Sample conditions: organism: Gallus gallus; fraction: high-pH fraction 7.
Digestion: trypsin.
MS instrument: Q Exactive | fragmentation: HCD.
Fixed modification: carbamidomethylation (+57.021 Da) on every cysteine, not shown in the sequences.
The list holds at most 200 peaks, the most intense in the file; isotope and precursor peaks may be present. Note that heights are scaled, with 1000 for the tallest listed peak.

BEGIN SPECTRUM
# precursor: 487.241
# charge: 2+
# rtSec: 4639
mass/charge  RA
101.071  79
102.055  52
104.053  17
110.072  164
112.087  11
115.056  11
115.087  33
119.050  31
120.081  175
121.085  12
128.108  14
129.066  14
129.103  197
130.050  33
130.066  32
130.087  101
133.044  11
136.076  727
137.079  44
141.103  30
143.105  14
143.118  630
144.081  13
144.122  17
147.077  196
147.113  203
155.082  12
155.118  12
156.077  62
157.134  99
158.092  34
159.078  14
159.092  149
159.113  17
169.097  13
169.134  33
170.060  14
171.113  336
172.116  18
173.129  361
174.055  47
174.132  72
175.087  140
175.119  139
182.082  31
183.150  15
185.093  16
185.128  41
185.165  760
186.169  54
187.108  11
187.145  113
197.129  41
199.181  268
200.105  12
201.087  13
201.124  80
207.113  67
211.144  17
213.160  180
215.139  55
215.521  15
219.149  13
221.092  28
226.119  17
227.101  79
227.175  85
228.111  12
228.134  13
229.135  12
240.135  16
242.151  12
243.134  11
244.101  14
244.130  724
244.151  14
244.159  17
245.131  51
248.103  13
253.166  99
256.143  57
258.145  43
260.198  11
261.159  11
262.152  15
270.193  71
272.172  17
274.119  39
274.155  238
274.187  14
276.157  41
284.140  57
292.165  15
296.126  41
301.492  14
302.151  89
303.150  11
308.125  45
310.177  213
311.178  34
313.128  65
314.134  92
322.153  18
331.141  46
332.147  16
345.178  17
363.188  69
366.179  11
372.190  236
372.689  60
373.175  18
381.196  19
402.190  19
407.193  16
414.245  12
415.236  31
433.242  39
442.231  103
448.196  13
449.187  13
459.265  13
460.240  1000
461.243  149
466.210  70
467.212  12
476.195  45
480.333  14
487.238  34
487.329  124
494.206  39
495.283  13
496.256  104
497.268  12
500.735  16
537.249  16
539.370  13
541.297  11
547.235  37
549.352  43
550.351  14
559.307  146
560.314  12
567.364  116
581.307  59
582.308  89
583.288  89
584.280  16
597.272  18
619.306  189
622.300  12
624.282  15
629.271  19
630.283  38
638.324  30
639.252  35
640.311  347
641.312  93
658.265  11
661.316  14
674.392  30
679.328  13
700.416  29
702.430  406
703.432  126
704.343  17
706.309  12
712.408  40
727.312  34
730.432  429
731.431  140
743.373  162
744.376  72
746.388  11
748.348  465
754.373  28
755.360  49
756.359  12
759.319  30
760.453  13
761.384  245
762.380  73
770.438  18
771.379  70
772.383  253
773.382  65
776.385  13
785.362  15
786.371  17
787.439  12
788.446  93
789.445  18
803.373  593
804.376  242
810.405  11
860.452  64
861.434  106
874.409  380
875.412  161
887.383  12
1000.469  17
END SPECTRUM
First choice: VAYGSWYK (very strong)
Molecular formula: C48H64N10O12
Backbone bonds with an ion: 7 of 7
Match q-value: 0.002
Protein match: Sulfotransferase (SULT1E1, F1NMA2)
Residues: 166-173
Species: Gallus gallus
Annotation: 129.103 [y1-H2O+]; 130.087 [y1-NH3+]; 136.076 [Imm-Y]; 137.079 [Imm-Y isotope]; 143.118 [a2+]; 144.122 [a2+ isotope]; 147.113 [y1+]; 159.092 [Imm-W]; 171.113 [b2+]; 172.116 [b2+ isotope]; 292.165 [y2-H2O+]; 308.125 [int. YGS]; 310.177 [y2+]; 311.178 [y2+ isotope]; 313.128 [int. GSW-H2O]; 331.141 [int. GSW]; 332.147 [int. GSW isotope]; 402.190 [y6++]; 494.206 [int. YGSW]; 496.256 [y3+]; 583.288 [y4+]; 622.300 [y5-H2O+]; 640.311 [y5+]; 641.312 [y5+ isotope]; 785.362 [y6-H2O+]; 803.373 [y6+]; 804.376 [y6+ isotope]; 874.409 [y7+]; 875.412 [y7+ isotope]